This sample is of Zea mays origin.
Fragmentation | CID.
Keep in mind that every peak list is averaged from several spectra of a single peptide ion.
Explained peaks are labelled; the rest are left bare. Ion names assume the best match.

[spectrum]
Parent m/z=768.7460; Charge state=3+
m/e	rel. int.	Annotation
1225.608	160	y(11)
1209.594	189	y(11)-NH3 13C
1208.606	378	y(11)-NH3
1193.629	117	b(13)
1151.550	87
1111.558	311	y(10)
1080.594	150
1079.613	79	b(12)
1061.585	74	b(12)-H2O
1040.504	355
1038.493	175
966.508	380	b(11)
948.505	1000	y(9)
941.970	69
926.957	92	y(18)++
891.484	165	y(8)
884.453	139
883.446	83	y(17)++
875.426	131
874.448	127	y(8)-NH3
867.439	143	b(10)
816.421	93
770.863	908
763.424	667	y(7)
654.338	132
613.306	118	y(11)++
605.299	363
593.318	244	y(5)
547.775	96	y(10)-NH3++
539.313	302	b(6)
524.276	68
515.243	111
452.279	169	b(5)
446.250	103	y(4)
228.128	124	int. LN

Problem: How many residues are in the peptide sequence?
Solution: 23 amino acid residues.

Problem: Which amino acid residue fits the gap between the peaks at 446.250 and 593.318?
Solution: The gap amounts to 147.068; the matching residue is phenylalanine (F) at residue mass 147.068.

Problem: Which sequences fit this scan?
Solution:
#1 GPIALSPSSGVLNYGQGLFEGLK	very high, 99%